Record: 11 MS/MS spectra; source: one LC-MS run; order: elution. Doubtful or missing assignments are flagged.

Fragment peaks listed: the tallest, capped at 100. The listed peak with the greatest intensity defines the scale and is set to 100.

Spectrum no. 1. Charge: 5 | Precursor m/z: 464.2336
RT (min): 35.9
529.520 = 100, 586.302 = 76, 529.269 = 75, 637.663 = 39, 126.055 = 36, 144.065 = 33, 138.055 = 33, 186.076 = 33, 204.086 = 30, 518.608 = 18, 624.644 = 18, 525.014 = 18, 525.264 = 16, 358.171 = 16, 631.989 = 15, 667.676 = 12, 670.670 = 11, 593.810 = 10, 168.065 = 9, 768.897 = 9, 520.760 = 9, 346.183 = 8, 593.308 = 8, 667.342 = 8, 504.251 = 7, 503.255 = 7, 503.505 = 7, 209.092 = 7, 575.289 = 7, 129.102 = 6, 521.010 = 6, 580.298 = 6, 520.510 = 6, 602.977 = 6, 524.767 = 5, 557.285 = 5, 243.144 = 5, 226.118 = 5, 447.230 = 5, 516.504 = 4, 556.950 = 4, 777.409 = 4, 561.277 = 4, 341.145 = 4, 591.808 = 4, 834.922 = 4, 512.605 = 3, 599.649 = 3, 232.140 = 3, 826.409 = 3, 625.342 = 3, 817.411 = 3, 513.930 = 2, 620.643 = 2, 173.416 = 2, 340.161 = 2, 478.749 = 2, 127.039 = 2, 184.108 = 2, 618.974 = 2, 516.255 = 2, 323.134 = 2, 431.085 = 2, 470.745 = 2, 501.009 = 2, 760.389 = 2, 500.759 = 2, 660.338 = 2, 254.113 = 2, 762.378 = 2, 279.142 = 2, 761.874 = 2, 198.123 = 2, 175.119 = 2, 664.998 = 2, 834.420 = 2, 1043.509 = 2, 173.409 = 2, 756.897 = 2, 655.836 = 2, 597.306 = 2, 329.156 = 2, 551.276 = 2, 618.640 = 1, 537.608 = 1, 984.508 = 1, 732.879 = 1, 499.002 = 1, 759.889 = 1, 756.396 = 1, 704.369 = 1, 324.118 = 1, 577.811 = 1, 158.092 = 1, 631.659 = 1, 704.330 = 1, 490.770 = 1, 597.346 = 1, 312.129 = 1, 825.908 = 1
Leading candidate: NKDPTRRPELEAGTNGR and O-linked sugar of composition HexNAc2 (+406.159 Da), position not fixed by the fragments, probability 90%
Observed mass: 2316.132 Da
Ions assigned: 138.055 -> ox HexNAc fragment; 144.065 -> ox HexNAc fragment; 158.092 -> y1-NH3; 168.065 -> ox HexNAc-2H2O; 175.119 -> y1; 186.076 -> ox HexNAc-H2O; 204.086 -> ox HexNAc; 226.118 -> b2-NH3; 232.140 -> y2; 243.144 -> b2; 279.142 -> y6-H2O(2+); 329.156 -> y3-NH3; 340.161 -> b3-H2O; 341.145 -> b3-NH3; 346.183 -> y3; 358.171 -> b3; 447.230 -> y4; 504.251 -> y5; 518.608 -> y14(3+); 529.269 -> Y1(4+); 529.520 -> Y1(4+)+i; 556.950 -> y15(3+); 557.285 -> y15(3+)+i; 575.289 -> y6; 599.649 -> y16(3+); 637.663 -> Y0(3+); 660.338 -> b11-NH3(2+); 704.330 -> y7; 704.369 -> b12(2+); 732.879 -> b13(2+); 768.897 -> y14-NH3(2+); 777.409 -> y14(2+); 817.411 -> y8; 826.409 -> y15-NH3(2+); 834.922 -> y15(2+); 1043.509 -> y10

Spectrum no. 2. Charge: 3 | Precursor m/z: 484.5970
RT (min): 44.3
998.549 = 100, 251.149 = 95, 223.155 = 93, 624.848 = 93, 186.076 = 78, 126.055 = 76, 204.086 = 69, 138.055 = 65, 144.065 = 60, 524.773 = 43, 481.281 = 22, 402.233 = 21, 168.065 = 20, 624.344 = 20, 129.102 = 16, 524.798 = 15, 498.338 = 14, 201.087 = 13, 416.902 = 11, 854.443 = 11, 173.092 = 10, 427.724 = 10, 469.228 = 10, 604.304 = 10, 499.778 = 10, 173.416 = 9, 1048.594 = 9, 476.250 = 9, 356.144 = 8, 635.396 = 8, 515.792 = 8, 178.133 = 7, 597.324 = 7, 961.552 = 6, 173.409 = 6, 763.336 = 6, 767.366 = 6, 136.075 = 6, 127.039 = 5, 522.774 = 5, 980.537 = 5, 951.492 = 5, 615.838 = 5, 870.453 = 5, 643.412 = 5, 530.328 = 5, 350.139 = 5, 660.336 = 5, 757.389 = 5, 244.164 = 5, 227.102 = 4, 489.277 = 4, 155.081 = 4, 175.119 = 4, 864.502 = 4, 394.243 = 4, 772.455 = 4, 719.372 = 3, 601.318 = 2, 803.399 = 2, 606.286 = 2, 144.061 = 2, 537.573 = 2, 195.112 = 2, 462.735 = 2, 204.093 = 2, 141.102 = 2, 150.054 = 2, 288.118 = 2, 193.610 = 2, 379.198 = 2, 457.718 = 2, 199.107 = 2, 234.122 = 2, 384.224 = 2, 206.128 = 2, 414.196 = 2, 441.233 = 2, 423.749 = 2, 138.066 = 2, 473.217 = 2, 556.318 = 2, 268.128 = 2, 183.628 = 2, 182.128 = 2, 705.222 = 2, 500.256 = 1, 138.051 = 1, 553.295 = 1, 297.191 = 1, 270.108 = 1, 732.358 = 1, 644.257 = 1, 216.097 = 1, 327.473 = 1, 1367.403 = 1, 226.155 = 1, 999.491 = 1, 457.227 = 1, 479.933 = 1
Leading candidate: HIPEELKPT[+203.0794]GK, probability 90%
Chemical formula: C64H106N16O22
Theoretical neutral mass: 1450.7668 Da
Explained intensity: 64%
Protein: Carbohydrate sulfotransferase 10 (CHST10, O43529)
Taxon: Homo sapiens
Observed mass: 1450.769 Da
Ions assigned: 129.102 -> y1-H2O; 138.055 -> ox HexNAc fragment; 144.065 -> ox HexNAc fragment; 168.065 -> ox HexNAc-2H2O; 186.076 -> ox HexNAc-H2O; 199.107 -> internal PT; 204.086 -> ox HexNAc; 223.155 -> a2; 226.155 -> internal KP; 227.102 -> internal PE; 251.149 -> b2; 356.144 -> internal PEE; 384.224 -> y4-H2O; 402.233 -> y4; 416.902 -> Y0(3+); 469.228 -> internal IPEE; 499.778 -> y9(2+); 530.328 -> y5; 556.318 -> y10(2+); 597.324 -> internal PEELK; 606.286 -> b5; 624.848 -> Y0(2+); 643.412 -> y6; 719.372 -> b6; 772.455 -> y7; 980.537 -> y9-H2O; 998.549 -> y9

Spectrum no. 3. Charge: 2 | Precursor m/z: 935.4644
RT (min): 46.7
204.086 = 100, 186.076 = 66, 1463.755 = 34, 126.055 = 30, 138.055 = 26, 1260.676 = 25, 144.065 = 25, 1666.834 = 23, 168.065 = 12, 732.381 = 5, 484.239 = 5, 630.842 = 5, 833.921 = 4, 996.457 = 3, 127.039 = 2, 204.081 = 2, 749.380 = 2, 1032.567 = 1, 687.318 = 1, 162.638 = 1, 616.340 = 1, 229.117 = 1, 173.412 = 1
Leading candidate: no reliable match
Observed mass: 1868.914 Da

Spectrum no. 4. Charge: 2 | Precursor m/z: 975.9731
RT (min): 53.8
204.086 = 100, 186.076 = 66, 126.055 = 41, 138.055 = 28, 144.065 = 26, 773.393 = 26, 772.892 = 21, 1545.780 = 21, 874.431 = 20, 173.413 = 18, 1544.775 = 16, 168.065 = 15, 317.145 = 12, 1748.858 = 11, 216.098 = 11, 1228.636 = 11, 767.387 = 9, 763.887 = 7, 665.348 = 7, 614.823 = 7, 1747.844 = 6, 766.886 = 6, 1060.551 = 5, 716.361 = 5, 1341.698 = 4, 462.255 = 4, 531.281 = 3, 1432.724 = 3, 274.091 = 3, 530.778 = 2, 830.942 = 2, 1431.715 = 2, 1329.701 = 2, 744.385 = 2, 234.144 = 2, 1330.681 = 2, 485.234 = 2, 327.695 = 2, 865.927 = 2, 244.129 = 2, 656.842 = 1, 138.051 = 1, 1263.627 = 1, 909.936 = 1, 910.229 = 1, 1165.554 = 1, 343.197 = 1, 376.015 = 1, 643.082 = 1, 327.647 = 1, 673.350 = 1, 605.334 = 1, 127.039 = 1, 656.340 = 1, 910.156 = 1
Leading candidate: unassigned
Observed mass: 1949.932 Da

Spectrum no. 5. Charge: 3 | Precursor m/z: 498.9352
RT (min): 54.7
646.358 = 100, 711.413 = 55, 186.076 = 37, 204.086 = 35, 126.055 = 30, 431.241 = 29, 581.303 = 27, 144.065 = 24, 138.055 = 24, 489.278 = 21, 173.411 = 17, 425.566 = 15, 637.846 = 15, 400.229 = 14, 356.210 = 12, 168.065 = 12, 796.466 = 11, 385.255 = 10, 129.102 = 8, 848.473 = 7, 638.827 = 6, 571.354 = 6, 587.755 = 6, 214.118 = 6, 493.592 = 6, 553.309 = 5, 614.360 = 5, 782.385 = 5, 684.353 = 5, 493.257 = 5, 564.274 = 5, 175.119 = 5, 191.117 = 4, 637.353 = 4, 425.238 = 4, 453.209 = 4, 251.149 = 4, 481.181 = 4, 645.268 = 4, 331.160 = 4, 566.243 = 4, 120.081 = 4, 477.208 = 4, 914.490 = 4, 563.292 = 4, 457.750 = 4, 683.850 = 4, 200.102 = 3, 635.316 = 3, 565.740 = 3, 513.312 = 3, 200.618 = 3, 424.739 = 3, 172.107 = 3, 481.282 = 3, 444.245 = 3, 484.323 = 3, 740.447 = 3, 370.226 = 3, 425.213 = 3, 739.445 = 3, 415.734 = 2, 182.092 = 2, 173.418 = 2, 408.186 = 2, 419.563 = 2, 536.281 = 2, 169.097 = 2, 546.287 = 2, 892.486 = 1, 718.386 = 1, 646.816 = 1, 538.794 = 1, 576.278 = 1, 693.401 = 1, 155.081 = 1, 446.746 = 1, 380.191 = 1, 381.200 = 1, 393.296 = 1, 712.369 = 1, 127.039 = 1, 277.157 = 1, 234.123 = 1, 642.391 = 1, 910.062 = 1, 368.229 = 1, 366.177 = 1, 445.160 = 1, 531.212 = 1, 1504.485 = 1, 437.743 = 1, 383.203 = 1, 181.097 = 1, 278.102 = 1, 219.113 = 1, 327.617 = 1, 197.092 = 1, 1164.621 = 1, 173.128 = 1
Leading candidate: KSDLHPTLPAGR plus O-linked sugar of composition HexNAc1 (+203.079 Da), site not determined, probability 90%
Observed mass: 1493.784 Da
Ions assigned: 138.055 -> ox HexNAc fragment; 144.065 -> ox HexNAc fragment; 168.065 -> ox HexNAc-2H2O; 169.097 -> internal PA; 175.119 -> y1; 186.076 -> ox HexNAc-H2O; 200.618 -> y4(2+); 204.086 -> ox HexNAc; 251.149 -> internal LH; 331.160 -> b3; 356.210 -> y7(2+); 366.177 -> internal DLH; 381.200 -> b7-H2O(2+); 383.203 -> y4-NH3; 400.229 -> y4; 415.734 -> y8-H2O(2+); 424.739 -> y8(2+); 431.241 -> Y0(3+); 437.743 -> b8-H2O(2+); 444.245 -> b4; 446.746 -> b8(2+); 453.209 -> internal SDLH; 481.282 -> y9(2+); 513.312 -> y5; 538.794 -> y10(2+); 553.309 -> a5; 563.292 -> b5-H2O; 564.274 -> b5-NH3; 581.303 -> b5; 614.360 -> y6; 646.358 -> Y0(2+); 693.401 -> y7-H2O; 711.413 -> y7; 848.473 -> y8; 892.486 -> b8

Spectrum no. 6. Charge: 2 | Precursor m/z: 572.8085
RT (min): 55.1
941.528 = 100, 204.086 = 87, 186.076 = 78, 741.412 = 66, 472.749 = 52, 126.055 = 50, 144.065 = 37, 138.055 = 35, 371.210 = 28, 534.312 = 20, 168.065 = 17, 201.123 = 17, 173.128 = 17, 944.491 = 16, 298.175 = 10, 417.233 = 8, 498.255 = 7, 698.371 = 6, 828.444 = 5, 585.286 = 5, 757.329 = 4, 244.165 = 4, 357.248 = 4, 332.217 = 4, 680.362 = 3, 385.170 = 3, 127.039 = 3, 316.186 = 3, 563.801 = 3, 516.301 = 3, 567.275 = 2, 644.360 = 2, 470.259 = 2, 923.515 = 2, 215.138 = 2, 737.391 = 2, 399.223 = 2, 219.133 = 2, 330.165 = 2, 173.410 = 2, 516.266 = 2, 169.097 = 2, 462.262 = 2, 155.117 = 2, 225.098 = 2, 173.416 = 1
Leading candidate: LSPASELPK, carrying O-linked sugar of composition HexNAc1 (+203.079 Da) at an undetermined site, probability 90%
Observed mass: 1143.602 Da
Ions assigned: 138.055 -> ox HexNAc fragment; 144.065 -> ox HexNAc fragment; 168.065 -> ox HexNAc-2H2O; 169.097 -> internal PA; 173.128 -> a2; 186.076 -> ox HexNAc-H2O; 201.123 -> b2; 204.086 -> ox HexNAc; 244.165 -> y2; 298.175 -> b3; 330.165 -> internal SEL; 357.248 -> y3; 371.210 -> y7(2+); 385.170 -> internal PASE; 498.255 -> internal PASEL; 567.275 -> b6-H2O; 585.286 -> b6; 644.360 -> y6; 680.362 -> b7-H2O; 698.371 -> b7; 741.412 -> y7; 828.444 -> y8; 941.528 -> Y0

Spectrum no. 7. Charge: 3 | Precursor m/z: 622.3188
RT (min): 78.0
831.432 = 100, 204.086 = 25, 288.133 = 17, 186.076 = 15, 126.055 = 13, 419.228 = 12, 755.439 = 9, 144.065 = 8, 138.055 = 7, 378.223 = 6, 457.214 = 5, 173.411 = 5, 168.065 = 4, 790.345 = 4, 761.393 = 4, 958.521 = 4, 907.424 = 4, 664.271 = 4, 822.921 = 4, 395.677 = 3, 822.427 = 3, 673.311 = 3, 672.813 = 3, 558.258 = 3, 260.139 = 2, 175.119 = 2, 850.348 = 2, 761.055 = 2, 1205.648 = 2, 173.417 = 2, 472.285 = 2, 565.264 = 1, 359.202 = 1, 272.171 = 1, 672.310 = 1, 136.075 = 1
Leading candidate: RGGADTYSVPSVLSPR with O-linked sugar of composition HexNAc1 (+203.079 Da) (unlocalised), probability 90%
Observed mass: 1863.935 Da
Ions assigned: 136.075 -> immonium Y; 138.055 -> ox HexNAc fragment; 144.065 -> ox HexNAc fragment; 168.065 -> ox HexNAc-2H2O; 175.119 -> y1; 186.076 -> ox HexNAc-H2O; 204.086 -> ox HexNAc; 272.171 -> y2; 359.202 -> y3; 378.223 -> y7(2+); 395.677 -> b8-H2O(2+); 457.214 -> b5; 472.285 -> y4; 558.258 -> b6; 755.439 -> y7; 790.345 -> b8-H2O; 831.432 -> Y0(2+); 907.424 -> b9; 1205.648 -> y11

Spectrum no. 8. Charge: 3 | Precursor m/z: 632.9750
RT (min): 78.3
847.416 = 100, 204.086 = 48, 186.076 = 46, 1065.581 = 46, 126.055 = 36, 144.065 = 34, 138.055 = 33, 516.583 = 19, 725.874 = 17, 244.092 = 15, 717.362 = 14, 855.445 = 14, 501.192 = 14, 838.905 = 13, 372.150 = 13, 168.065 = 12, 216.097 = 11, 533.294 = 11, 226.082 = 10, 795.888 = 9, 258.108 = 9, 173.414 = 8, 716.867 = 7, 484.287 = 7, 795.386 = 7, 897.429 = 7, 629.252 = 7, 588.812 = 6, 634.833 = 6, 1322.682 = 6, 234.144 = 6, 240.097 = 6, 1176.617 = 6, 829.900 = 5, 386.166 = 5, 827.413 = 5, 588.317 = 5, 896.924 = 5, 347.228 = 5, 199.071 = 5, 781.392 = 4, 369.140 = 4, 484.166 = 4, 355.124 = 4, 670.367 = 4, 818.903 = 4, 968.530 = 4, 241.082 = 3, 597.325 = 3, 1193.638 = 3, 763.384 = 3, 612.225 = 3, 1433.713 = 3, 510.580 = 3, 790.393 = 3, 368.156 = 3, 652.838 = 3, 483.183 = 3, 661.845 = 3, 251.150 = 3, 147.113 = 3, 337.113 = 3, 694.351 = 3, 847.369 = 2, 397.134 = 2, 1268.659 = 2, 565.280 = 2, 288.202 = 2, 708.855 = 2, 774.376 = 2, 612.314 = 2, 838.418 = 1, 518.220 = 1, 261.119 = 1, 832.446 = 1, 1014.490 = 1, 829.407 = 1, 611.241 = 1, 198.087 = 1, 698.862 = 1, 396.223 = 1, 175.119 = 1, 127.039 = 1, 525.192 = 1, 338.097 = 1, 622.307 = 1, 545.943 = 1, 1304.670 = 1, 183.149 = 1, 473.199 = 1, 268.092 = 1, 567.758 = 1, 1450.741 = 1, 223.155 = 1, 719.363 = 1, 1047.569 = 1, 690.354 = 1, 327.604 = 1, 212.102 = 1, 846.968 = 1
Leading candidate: NEQEQPLGQWHLS[+203.0794]K, probability 90%
Chemical formula: C82H125N23O29
Theoretical neutral mass: 1895.9014 Da
Explained intensity: 76%
Protein: Sulfhydryl oxidase 1 (QSOX1, O00391)
Taxon: Homo sapiens
Observed mass: 1895.903 Da
Ions assigned: 138.055 -> ox HexNAc fragment; 144.065 -> ox HexNAc fragment; 147.113 -> y1; 168.065 -> ox HexNAc-2H2O; 186.076 -> ox HexNAc-H2O; 204.086 -> ox HexNAc; 216.097 -> a2; 223.155 -> internal HL-CO; 226.082 -> b2-H2O; 234.144 -> y2; 240.097 -> internal EQ-H2O; 244.092 -> b2; 251.150 -> internal HL; 258.108 -> internal EQ; 347.228 -> y3; 355.124 -> b3-NH3; 368.156 -> internal QEQ-H2O; 372.150 -> b3; 386.166 -> internal QEQ; 396.223 -> internal QPLG; 473.199 -> a4; 483.183 -> b4-H2O; 484.166 -> b4-NH3; 484.287 -> y4; 501.192 -> b4; 533.294 -> y9(2+); 565.280 -> Y0(3+); 588.317 -> y10-H2O(2+); 588.812 -> y10-NH3(2+); 597.325 -> y10(2+); 611.241 -> b5-H2O; 612.225 -> b5-NH3; 629.252 -> b5; 652.838 -> y11-H2O(2+); 661.845 -> y11(2+); 670.367 -> y5; 716.867 -> y12-H2O(2+); 717.362 -> y12-NH3(2+); 719.363 -> internal PLGQWH; 725.874 -> y12(2+); 781.392 -> y6-NH3; 790.393 -> y13(2+); 838.418 -> y7-NH3; 847.416 -> Y0(2+); 855.445 -> y7; 968.530 -> y8; 1047.569 -> y9-H2O; 1065.581 -> y9; 1176.617 -> y10-NH3; 1193.638 -> y10; 1304.670 -> y11-H2O; 1322.682 -> y11; 1433.713 -> y12-NH3; 1450.741 -> y12

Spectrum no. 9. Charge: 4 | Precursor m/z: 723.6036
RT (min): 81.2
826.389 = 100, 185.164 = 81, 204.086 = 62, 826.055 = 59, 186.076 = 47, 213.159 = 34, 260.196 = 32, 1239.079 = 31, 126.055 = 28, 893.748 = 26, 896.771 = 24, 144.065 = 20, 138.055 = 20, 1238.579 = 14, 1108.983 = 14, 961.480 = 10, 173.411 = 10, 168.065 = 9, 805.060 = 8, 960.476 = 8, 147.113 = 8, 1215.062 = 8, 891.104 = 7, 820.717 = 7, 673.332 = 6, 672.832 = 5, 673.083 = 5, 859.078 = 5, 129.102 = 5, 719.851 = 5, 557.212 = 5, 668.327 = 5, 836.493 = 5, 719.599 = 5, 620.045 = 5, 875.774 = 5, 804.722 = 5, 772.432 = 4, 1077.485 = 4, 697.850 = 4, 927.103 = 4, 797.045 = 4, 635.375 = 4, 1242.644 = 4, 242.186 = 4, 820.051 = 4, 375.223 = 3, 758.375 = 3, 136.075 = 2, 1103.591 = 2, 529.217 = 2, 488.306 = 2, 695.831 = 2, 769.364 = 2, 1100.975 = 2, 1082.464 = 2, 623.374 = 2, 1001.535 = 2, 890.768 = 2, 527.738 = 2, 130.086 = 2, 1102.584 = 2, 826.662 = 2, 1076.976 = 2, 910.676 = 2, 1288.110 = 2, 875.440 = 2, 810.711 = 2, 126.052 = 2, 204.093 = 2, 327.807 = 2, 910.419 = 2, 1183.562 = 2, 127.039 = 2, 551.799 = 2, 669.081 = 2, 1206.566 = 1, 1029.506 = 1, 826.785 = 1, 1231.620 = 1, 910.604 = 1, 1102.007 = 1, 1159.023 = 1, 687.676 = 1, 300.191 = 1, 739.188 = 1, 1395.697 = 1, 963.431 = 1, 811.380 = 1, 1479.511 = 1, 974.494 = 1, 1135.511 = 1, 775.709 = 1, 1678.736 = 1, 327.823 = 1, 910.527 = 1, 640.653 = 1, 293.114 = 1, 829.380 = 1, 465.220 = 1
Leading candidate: LVSGM[+15.9949]QHPGSAGGVYETTQHFIDIK + O-linked sugar of composition HexNAc1 (+203.079 Da) (site open), probability 90%
Observed mass: 2890.385 Da
Ions assigned: 129.102 -> y1-H2O; 130.086 -> y1-NH3; 136.075 -> immonium Y; 138.055 -> ox HexNAc fragment; 144.065 -> ox HexNAc fragment; 147.113 -> y1; 168.065 -> ox HexNAc-2H2O; 185.164 -> a2; 186.076 -> ox HexNAc-H2O; 204.086 -> ox HexNAc; 213.159 -> b2; 242.186 -> y2-H2O; 260.196 -> y2; 293.114 -> internal YE; 300.191 -> b3; 375.223 -> y3; 488.306 -> y4; 551.799 -> y9(2+); 635.375 -> y5; 640.653 -> y18(3+); 672.832 -> Y0(4+); 673.083 -> Y0(4+)+i; 673.332 -> Y0(4+)+2i; 697.850 -> y11(2+); 769.364 -> b7; 772.432 -> y6; 797.045 -> y22(3+); 826.055 -> y23(3+); 826.389 -> y23(3+)+i; 859.078 -> y24(3+); 896.771 -> Y0(3+); 960.476 -> y18(2+); 1001.535 -> y8; 1102.584 -> y9; 1103.591 -> y9+i; 1215.062 -> b23(2+); 1231.620 -> y10; 1238.579 -> y23(2+); 1239.079 -> y23(2+)+i; 1288.110 -> y24(2+)

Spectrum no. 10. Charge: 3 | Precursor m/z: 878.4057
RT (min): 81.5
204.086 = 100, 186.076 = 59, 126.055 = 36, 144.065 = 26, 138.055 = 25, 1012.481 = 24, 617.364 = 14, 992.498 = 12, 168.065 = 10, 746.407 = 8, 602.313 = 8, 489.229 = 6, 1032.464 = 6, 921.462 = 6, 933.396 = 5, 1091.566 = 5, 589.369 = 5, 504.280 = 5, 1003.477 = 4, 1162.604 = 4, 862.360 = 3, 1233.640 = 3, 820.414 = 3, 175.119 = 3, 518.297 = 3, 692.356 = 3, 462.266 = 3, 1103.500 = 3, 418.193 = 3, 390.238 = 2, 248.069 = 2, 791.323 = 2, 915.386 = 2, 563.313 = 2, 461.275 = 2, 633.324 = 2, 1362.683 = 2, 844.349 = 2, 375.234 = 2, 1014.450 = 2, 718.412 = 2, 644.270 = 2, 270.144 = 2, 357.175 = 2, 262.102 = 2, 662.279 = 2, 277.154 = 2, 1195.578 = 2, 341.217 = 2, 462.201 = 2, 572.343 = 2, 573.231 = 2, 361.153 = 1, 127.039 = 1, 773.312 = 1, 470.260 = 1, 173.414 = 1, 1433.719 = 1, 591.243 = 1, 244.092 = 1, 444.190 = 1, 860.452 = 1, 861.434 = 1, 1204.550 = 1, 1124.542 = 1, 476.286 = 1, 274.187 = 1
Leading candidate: SC[+57.0215]LTEAEAAVATQETSTVR with O-linked sugar of composition HexNAc3 (+609.238 Da) (unlocalised), probability 90%
Observed mass: 2632.195 Da
Ions assigned: 138.055 -> ox HexNAc fragment; 144.065 -> ox HexNAc fragment; 168.065 -> ox HexNAc-2H2O; 175.119 -> y1; 186.076 -> ox HexNAc-H2O; 204.086 -> ox HexNAc; 248.069 -> b2; 274.187 -> y2; 361.153 -> b3; 375.234 -> y3; 444.190 -> b4-H2O; 462.201 -> b4; 462.266 -> y4; 563.313 -> y5; 573.231 -> b5-H2O; 591.243 -> b5; 644.270 -> b6-H2O; 662.279 -> b6; 692.356 -> y6; 773.312 -> b7-H2O; 791.323 -> b7; 820.414 -> y7; 844.349 -> b8-H2O; 862.360 -> b8; 915.386 -> b9-H2O; 921.462 -> y8; 933.396 -> b9; 992.498 -> y9; 1012.481 -> Y0(2+); 1014.450 -> b10-H2O; 1032.464 -> b10; 1091.566 -> y10; 1103.500 -> b11; 1162.604 -> y11; 1204.550 -> b12; 1233.640 -> y12; 1362.683 -> y13; 1433.719 -> y14

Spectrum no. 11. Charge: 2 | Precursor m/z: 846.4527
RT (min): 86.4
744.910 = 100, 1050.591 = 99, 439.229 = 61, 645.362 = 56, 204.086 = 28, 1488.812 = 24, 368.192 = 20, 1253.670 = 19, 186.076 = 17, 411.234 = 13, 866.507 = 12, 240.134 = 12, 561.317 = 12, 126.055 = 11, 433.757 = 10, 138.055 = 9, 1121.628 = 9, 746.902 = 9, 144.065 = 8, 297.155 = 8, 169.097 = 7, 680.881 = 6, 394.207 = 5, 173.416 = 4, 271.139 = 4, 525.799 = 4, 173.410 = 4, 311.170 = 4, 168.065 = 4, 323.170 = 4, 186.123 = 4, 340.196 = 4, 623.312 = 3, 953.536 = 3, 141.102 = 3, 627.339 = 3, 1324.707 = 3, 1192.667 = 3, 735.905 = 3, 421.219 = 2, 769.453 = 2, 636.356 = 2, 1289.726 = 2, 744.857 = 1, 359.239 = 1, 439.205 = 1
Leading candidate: AGAPAAPS[+203.0794]PPALELAR, probability 90%
Chemical formula: C74H122N20O25
Theoretical neutral mass: 1690.8890 Da
Explained intensity: 88%
Protein: Xyloside xylosyltransferase 1 (XXYLT1, Q8NBI6)
Taxon: Homo sapiens
Observed mass: 1690.891 Da
Ions assigned: 138.055 -> ox HexNAc fragment; 141.102 -> internal AP-CO; 144.065 -> ox HexNAc fragment; 168.065 -> ox HexNAc-2H2O; 169.097 -> internal AP; 186.076 -> ox HexNAc-H2O; 204.086 -> ox HexNAc; 240.134 -> internal APA; 297.155 -> b4; 311.170 -> internal APAA; 340.196 -> a5; 359.239 -> y3; 368.192 -> b5; 411.234 -> a6; 421.219 -> b6-H2O; 433.757 -> y8(2+); 439.229 -> b6; 525.799 -> y10(2+); 561.317 -> y11(2+); 623.312 -> b8; 636.356 -> y13-H2O(2+); 645.362 -> y13(2+); 680.881 -> y14(2+); 744.910 -> Y0(2+); 769.453 -> y7; 866.507 -> y8; 953.536 -> y9; 1050.591 -> y10; 1121.628 -> y11; 1192.667 -> y12; 1289.726 -> y13; 1488.812 -> Y0

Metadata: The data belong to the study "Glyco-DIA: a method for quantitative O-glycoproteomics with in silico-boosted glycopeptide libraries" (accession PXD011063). Species: Homo sapiens. Experimental condition: material: cells; extract: tryptic digest, VVA lectin enrichment (Tn glycopeptides). Proteins were subjected to digestion with trypsin. The spectra come from Orbitrap Fusion, and fragmentation was by HCD.